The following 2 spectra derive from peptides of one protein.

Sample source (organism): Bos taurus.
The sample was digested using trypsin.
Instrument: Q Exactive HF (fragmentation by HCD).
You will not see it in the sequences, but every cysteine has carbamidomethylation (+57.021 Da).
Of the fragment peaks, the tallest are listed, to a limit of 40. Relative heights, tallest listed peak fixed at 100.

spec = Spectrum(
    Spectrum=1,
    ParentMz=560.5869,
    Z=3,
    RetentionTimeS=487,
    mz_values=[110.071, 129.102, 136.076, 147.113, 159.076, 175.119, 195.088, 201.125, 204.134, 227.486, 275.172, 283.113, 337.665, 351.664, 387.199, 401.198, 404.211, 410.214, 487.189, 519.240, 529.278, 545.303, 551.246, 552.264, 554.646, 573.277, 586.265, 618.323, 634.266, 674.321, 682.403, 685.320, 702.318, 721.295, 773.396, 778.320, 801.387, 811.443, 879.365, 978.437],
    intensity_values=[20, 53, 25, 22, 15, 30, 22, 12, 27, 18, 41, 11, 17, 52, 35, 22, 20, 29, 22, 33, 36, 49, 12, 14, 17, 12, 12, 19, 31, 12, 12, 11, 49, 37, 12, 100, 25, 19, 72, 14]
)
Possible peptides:
1) SKGHYEVTGSDDEAGK, very high, 99%
Assignments:
147.113 → y(1) +K
204.134 → y(2) +G
275.172 → y(3) +A
404.211 → y(4) +E
519.240 → y(5) +D
634.266 → y(6) +D
721.295 → y(7) +S
778.320 → y(8) +G
879.365 → y(9) +T
978.437 → y(10) +V
410.214 → b(4)
573.277 → b(5) +Y
702.318 → b(6) +E
351.664 → b(6)^2
801.387 → b(7) +V
401.198 → b(7)^2
129.102 → y(1)-H2O
674.321 → a(6)
773.396 → a(7)
159.076 → int TG
195.088 → int GH
110.071 → imm H
136.076 → imm Y

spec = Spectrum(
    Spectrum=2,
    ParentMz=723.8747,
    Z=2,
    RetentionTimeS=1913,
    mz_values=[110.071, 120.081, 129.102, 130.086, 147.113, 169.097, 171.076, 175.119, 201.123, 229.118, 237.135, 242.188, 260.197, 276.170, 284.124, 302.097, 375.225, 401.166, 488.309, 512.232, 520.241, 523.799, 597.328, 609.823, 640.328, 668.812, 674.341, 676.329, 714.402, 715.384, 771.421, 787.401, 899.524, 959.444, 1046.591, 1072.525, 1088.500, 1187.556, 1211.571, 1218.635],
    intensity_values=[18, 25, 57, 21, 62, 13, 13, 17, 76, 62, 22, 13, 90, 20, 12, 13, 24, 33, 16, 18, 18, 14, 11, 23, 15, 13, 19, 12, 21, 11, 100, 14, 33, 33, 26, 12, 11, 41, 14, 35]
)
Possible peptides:
1) VEGDFKGPEIDLK, very high, 99%
Assignments:
147.113 → y(1) +K
260.197 → y(2) +L
375.225 → y(3) +D
488.309 → y(4) +I
714.402 → y(6) +PE
771.421 → y(7) +G
899.524 → y(8) +K
1046.591 → y(9) +F
523.799 → y(9)^2
1218.635 → y(11) +GD
609.823 → y(11)^2
674.341 → y(12)^2 +E
229.118 → b(2) +VE
401.166 → b(4) +GD
676.329 → b(6) +FK
959.444 → b(9) +GPE
1072.525 → b(10) +I
1187.556 → b(11) +D
129.102 → y(1)-H2O
130.086 → y(1)-NH3
242.188 → y(2)-H2O
201.123 → a(2)
276.170 → int FK
284.124 → int GPE
302.097 → int EGD
120.081 → imm F

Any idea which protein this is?
AHNAK nucleoprotein (AHNAK, A0A3Q1NE82).